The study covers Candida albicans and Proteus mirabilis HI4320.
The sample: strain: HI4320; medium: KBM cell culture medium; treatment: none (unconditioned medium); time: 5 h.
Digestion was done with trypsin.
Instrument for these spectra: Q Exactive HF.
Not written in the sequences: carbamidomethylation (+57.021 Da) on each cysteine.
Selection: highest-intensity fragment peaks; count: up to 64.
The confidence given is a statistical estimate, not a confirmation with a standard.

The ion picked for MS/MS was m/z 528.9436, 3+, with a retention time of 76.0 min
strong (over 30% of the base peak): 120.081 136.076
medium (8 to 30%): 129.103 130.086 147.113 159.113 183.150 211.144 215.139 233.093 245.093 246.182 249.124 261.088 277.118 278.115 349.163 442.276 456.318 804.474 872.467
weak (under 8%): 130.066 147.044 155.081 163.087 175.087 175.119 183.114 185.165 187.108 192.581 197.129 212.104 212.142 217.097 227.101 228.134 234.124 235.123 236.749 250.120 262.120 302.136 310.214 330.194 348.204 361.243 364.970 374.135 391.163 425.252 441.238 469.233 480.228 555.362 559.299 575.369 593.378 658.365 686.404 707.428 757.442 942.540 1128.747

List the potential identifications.
YNFELNPNHPLVK
Chance of being right: 99%
Not ruled out: none found

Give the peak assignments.
147.113 y1, 246.182 y2, 456.318 y4, 593.378 y5, 707.428 y6, 804.474 y7, 278.115 b2, 129.103 y1-H2O, 130.086 y1-NH3, 261.088 b2-NH3, 250.120 a2, 183.150 int. PL-CO, 211.144 int. PL, 212.104 int. NP, 228.134 int. LN, 234.124 int. NF-CO, 249.124 int. FE-CO, 262.120 int. NF, 277.118 int. FE, 310.214 int. PLV, 348.204 int. HPL, 349.163 int. PNH, 391.163 int. NFE, 559.299 int. PNHPL, 658.365 int. PNHPLV, 120.081 Imm-F, 136.076 Imm-Y

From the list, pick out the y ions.
y1, y2, y4, y5, y6 and y7.

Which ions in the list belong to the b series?
b2.

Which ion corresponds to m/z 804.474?
m/z 804.474 is y7: the last 7 residues (PNHPLVK), charge 1+.

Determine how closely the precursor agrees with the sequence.
The expected m/z is 528.9438, making the error -0.4 ppm.